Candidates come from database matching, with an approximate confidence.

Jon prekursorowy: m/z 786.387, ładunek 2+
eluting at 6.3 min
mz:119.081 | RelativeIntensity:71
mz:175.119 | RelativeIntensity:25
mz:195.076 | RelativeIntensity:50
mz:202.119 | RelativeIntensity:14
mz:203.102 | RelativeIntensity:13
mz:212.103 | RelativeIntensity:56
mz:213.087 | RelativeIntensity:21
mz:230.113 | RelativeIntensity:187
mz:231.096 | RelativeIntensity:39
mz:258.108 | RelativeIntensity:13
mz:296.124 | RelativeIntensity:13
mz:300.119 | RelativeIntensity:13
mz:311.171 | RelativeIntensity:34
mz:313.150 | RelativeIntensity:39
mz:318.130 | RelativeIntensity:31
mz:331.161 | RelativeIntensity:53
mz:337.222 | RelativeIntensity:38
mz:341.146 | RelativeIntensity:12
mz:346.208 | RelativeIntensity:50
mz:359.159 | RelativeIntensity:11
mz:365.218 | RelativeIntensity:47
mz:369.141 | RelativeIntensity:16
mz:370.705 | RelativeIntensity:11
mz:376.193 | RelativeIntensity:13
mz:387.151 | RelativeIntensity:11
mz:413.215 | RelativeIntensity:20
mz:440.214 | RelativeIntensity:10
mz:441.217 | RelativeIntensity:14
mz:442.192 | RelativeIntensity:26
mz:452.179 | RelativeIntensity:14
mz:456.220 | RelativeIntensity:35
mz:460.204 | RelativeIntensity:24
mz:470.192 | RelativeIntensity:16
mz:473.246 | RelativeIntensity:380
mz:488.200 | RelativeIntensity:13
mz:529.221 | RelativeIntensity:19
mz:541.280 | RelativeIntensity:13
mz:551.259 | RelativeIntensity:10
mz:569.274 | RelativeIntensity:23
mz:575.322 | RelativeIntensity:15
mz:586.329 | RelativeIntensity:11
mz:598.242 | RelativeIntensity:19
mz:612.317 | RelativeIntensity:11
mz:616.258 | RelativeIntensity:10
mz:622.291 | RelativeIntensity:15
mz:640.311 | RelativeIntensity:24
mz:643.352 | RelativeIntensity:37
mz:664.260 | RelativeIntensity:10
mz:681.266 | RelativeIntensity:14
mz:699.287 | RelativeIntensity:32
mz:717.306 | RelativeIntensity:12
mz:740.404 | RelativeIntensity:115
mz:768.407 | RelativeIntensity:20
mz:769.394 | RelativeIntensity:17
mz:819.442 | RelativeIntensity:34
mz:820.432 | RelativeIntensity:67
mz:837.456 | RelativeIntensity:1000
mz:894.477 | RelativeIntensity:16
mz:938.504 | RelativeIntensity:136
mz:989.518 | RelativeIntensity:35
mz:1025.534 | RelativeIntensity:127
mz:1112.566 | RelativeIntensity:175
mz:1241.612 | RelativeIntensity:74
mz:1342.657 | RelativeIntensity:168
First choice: TQTESSTPPGIPGGSR, 0.99
Chemical formula: C64H106N20O26
Calculated mass: 1570.7587 Da
Backbone bonds with an ion: 12 of 15
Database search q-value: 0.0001
Peak identities: y1 at 175.119, a2 at 202.119, int(TE-28) at 203.102, b2-18 at 212.103, b2-17 at 213.087, b2 at 230.113, int(TE) at 231.096, int(TES-18) at 300.119, b3-18 at 313.150, int(TES) at 318.130, b3 at 331.161, int(QTE-18) at 341.146, int(QTE) at 359.159, int(PPGI) at 365.218, y8^2 at 370.705, y4 at 376.193, b4-18 at 442.192, y5-17 at 456.220, b4 at 460.204, y5 at 473.246, b5-18 at 529.221, y6 at 586.329, b6-18 at 616.258, y7 at 643.352, b7-18 at 717.306, y8 at 740.404, y9-18 at 819.442, y9-17 at 820.432, y9 at 837.456, y10 at 938.504, y11 at 1025.534, y12 at 1112.566, y13 at 1241.612, y14 at 1342.657

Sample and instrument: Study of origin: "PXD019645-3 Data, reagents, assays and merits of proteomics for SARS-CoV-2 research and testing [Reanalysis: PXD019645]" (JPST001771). The sample: material: cells. Enzyme used for proteolysis: trypsin. The instrument used was Orbitrap Fusion Lumos.